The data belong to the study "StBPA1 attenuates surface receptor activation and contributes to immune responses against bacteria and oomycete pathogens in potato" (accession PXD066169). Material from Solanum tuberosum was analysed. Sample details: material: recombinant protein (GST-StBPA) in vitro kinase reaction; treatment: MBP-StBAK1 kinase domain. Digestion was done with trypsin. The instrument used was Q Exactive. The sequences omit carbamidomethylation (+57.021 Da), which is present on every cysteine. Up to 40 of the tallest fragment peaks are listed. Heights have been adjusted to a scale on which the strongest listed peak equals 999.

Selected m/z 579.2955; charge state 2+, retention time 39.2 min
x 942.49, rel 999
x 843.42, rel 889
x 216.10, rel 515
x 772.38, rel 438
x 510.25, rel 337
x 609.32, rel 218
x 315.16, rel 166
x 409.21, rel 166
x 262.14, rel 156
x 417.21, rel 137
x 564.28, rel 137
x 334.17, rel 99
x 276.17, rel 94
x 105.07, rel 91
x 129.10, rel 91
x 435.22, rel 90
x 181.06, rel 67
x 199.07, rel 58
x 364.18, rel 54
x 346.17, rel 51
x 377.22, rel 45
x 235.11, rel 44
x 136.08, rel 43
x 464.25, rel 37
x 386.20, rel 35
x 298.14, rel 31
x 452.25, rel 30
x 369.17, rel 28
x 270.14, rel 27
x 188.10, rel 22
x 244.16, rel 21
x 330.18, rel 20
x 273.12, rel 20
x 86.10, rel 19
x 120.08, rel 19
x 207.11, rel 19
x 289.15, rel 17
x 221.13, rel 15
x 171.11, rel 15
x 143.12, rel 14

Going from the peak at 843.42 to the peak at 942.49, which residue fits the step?
The gap comes to 99.07. The residue that fits is valine (V), residue mass 99.07.

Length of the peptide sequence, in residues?
A total of 10 residues.

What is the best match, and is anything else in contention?
SQVAYVTFKD [very strong]

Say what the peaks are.
m/z 942.49: y8+
m/z 843.42: y7+
m/z 216.10: b2+
m/z 772.38: y6+
m/z 510.25: y4+
m/z 609.32: y5+
m/z 315.16: b3+
m/z 409.21: y3+
m/z 262.14: y2+
m/z 334.17: internal-VAY
m/z 276.17: internal-FK
m/z 435.22: internal-AYVT
m/z 199.07: b2-NH3+
m/z 364.18: internal-YVT
m/z 346.17: internal-YVT-H2O
m/z 377.22: internal-TFK
m/z 235.11: internal-AY
m/z 136.08: Y immonium
m/z 386.20: b4+
m/z 298.14: b3-NH3+
m/z 369.17: b4-NH3+
m/z 188.10: a2+
m/z 120.08: F immonium
m/z 207.11: internal-AY-CO
m/z 171.11: internal-VA
m/z 143.12: internal-VA-CO

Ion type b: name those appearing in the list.
b2, b3 and b4.

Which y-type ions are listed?
y2, y3, y4, y5, y6, y7 and y8.

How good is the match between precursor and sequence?
The computed m/z is 579.2955; the error is therefore 0.0 ppm.

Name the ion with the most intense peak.
The ion y8+ accounts for m/z 942.49: the last 8 residues (VAYVTFKD), charge 1+.